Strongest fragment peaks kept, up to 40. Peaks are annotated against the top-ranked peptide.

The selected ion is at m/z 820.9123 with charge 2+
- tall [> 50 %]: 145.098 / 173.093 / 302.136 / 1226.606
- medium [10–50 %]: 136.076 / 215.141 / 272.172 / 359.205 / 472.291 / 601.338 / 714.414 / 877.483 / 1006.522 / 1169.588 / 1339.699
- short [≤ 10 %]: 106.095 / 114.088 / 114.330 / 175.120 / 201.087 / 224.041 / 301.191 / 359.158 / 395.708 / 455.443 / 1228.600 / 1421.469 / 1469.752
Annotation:
y10: 1226.61
b2: 173.09
b3: 302.14
a2: 145.10
y8: 1006.52
y9: 1169.59
y7: 877.48
y11: 1339.70
y3: 359.21
y2: 272.17
imm. Y: 136.08
y6: 714.41
y4: 472.29
y5: 601.34
y1: 175.12
AE internal: 201.09
Possible peptides:
1. TAELGYEYIELSPR (confidence 0.99)
Chemical formula: C74H113N17O25; Mass error: +0.4 ppm; Bonds covered: 12 of 13; Residues whose order the peaks leave open: T1-A2

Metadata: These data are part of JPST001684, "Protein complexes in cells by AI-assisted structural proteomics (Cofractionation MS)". The sample material stems from Bacillus subtilis subsp. subtilis str. 168. Sample details: strain: 168. Protease used: trypsin. Measurements were performed with Q Exactive as the instrument.